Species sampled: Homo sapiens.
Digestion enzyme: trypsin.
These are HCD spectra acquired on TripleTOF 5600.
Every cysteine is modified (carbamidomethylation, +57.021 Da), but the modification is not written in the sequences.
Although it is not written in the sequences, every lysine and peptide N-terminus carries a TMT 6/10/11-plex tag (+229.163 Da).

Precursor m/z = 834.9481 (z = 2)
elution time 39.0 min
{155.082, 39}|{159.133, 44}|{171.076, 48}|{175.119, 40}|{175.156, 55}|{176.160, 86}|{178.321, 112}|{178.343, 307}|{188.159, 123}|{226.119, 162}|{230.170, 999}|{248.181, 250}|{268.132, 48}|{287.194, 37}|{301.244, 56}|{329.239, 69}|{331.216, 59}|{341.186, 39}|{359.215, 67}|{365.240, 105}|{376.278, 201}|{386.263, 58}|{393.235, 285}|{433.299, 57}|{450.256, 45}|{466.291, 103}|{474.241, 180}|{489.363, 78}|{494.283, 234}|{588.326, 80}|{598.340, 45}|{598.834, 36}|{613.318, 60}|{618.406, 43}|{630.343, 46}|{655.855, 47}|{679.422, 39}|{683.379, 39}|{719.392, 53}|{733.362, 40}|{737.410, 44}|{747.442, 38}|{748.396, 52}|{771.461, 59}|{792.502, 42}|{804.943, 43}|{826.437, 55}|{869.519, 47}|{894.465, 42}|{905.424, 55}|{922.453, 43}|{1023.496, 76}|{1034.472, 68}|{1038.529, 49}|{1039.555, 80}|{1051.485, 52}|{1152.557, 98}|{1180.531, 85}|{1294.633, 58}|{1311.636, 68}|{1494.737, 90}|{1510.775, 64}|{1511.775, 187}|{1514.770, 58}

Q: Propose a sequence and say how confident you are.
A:
1) EDRYEEEIK: confident

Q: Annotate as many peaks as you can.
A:
  230.170 intact tag
  331.216 a1
  359.215 b1
  376.278 y1
  474.241 b2
  489.363 y2
  598.340 y7^2
  613.318 b3-17
  618.406 y3
  630.343 b3
  655.855 y8^2
  747.442 y4
  826.437 precursor-17^2
  905.424 b5-17
  922.453 b5
  1023.496 a6
  1034.472 b6-17
  1039.555 y6
  1051.485 b6
  1180.531 b7

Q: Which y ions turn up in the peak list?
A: y1, y2, y3, y4, y6, y7 and y8.

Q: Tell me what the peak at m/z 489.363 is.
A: Assignment for m/z 489.363: y2, i.e. the last 2 residues (IK), charge 1+.

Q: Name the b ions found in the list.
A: b1, b2, b3, b5, b6 and b7.